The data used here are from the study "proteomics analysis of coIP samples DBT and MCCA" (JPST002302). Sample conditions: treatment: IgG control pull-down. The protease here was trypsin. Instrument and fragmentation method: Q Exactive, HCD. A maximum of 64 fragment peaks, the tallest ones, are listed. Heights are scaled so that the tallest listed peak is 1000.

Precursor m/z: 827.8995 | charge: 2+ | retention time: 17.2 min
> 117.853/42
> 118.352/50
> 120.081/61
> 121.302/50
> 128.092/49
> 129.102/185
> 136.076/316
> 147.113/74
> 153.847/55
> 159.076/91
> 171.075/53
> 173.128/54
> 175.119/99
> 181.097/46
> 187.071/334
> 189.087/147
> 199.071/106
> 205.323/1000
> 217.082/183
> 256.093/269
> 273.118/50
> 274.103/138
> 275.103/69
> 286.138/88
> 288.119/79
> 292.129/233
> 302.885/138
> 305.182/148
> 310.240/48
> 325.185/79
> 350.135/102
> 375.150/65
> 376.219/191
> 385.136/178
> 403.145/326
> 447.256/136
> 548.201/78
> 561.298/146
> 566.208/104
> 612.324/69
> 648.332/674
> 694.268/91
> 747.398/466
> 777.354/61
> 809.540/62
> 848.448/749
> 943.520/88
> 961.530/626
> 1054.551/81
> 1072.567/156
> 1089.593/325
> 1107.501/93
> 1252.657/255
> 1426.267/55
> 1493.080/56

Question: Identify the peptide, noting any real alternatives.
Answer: DTGEYQLTVSNAAGTK
Probability: 99%
Other possibilities: none close

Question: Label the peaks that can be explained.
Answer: {"129.102": "y1-H2O", "136.076": "imm(Y)", "147.113": "y1", "159.076": "int TG", "187.071": "int GE", "189.087": "a2", "199.071": "b2-H2O", "217.082": "b2", "256.093": "b3-H2O", "273.118": "int SNA", "274.103": "b3", "288.119": "int TGE", "292.129": "int YQ", "305.182": "y3", "350.135": "int GEY", "375.150": "a4", "376.219": "y4", "385.136": "b4-H2O", "403.145": "b4", "447.256": "y5", "548.201": "b5-H2O", "561.298": "y6", "566.208": "b5", "648.332": "y7", "694.268": "b6", "747.398": "y8", "848.448": "y9", "943.520": "y10-H2O", "961.530": "y10", "1072.567": "y11-NH3", "1089.593": "y11", "1252.657": "y12"}

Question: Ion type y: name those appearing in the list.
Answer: y1, y3, y4, y5, y6, y7, y8, y9, y10, y11 and y12.

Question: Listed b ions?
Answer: b2, b3, b4, b5 and b6.